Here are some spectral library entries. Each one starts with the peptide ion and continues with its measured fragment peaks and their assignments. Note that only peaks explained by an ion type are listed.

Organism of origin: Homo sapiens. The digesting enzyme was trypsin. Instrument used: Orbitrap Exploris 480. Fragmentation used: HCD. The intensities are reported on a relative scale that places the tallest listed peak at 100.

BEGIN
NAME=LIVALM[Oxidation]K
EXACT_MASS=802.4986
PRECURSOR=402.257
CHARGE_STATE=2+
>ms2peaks
129.102;5(y1-H2O+) 130.086;1(y1-NH3+) 143.118;1(internal VA-CO)
147.113;3(y1+) 157.133;1(internal AL-CO) 171.113;3(internal VA)
185.129;2(internal AL) 185.165;6(internal IV-CO) 199.180;100(a2+)
213.159;2(internal IV) 227.175;27(b2+) 230.150;6(y2-CH4SO+)
261.127;3(internal LM[Oxidation]) 276.138;3(y2-H2O+) 284.196;8(internal IVA)
289.172;2(y5++) 294.148;16(y2+) 332.164;2(internal ALM[Oxidation])
343.234;4(y3-CH4SO+) 407.232;13(y3+) 414.271;8(y4-CH4SO+)
431.232;7(internal VALM[Oxidation]) 478.269;21(y4+) 513.339;40(y5-CH4SO+)
577.338;74(y5+) 626.423;5(y6-CH4SO+) 690.422;11(y6+)
END
Conf.: 0.99